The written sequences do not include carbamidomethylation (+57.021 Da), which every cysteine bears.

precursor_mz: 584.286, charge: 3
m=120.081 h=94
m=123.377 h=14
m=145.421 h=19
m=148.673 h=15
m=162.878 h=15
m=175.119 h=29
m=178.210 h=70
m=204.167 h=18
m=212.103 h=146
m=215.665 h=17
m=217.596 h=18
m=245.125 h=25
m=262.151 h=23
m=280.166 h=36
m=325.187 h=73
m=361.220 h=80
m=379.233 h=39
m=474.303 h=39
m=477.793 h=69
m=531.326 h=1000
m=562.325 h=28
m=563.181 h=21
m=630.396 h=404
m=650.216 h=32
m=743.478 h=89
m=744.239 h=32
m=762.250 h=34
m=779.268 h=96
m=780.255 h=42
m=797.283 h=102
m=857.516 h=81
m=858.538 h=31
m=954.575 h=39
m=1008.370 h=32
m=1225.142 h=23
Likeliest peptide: DGM[Oxidation]NESFPNLVGLVSR 99%
Molecular formula: C74H119N21O26S; Explained intensity: 86%; From protein: Failed axon connections (LOC113495770, A0A7E5VQC0); Position in protein: 284-299
Marked peaks: 120.081 -> immonium F; 175.119 -> y1; 212.103 -> int(PN); 245.125 -> y2-NH3; 262.151 -> y2; 325.187 -> int(PNL); 361.220 -> y3; 474.303 -> y4; 477.793 -> y9^2; 531.326 -> y5; 563.181 -> b5; 630.396 -> y6; 650.216 -> b6; 743.478 -> y7; 779.268 -> b7-H2O; 780.255 -> b7-NH3; 797.283 -> b7; 857.516 -> y8; 954.575 -> y9; 1008.370 -> b9

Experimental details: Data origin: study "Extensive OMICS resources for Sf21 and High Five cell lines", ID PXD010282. The study covers Spodoptera frugiperda and Trichoplusia ni. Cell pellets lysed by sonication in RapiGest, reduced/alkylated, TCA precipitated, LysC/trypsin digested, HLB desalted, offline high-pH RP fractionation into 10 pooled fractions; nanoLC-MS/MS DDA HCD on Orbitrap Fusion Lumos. Sample details: strain: High Five; material: cells; extract: tryptic peptides, high pH reversed-phase prefractionated; method: MaxQuant Andromeda peak list, HCD FTMS. The protease here was trypsin. Where isotope peaks gave a fragment's charge, it was converted to its singly charged m/z.